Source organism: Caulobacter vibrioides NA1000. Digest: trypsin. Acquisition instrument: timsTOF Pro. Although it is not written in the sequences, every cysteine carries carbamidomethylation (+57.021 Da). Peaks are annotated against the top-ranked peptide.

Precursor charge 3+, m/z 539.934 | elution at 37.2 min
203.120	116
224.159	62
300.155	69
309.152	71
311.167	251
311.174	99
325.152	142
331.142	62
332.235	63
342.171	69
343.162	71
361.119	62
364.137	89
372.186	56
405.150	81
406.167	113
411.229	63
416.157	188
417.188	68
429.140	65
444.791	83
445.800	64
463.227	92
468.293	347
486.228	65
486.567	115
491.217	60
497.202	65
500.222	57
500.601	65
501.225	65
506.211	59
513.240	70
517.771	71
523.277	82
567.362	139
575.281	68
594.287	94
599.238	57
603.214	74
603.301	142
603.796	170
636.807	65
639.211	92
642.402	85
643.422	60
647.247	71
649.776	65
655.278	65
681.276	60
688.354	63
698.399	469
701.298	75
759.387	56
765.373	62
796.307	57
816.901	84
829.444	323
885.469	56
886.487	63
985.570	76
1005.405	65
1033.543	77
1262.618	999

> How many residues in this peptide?
16 amino acid residues.

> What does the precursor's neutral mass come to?
It is 1616.780 Da, since (m/z − 1.00728) × 3 gives that value.

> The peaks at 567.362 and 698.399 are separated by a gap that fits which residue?
It works out to 131.037, which fits methionine (M) (residue mass 131.040).

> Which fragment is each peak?
* 343.162 = int(IGGD)
* 468.293 = y4
* 567.362 = y5
* 594.287 = y11-H2O++
* 603.301 = y11++
* 688.354 = y13++
* 698.399 = y6
* 765.373 = y15-NH3++
* 829.444 = y7
* 1033.543 = y9
* 1262.618 = y12

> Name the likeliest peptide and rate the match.
* AGNIGGDGFMMVHLAK | 99%

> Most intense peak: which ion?
The peak at m/z 1262.618 belongs to y12, i.e. the last 12 residues (GGDGFMMVHLAK), charge 1+.